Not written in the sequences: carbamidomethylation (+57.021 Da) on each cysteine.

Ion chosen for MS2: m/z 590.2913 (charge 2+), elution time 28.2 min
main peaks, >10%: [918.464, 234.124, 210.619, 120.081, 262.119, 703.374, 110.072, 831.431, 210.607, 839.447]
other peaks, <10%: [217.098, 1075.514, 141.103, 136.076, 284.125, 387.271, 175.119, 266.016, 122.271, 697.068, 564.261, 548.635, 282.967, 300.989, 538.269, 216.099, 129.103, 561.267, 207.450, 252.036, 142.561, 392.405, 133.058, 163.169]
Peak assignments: imm(F) 120.08, y1 175.12, internal SQ 216.10, a2 234.12, b2 262.12, y3 387.27, y6 703.37, y7 831.43, y8 918.46
Shortlist:
  NFSQNSDLVR (confidence 99%)
Elemental formula: C49H78N16O18; Mass error: +0.0 ppm; Backbone bonds with an ion: 5 of 9; From protein: Zinc finger protein 436 (ZNF436, Q9C0F3); Location: 314-323; Neutral mass: 1178.568 Da; Order taken from the database: N1-F2, N5-D7, L8-V9

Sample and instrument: Species sampled: Homo sapiens. Conditions of this sample: strain: U2OS; material: cells; method: Q Exactive HF; fraction: F2. The protease used was trypsin. Fragmentation technique: HCD.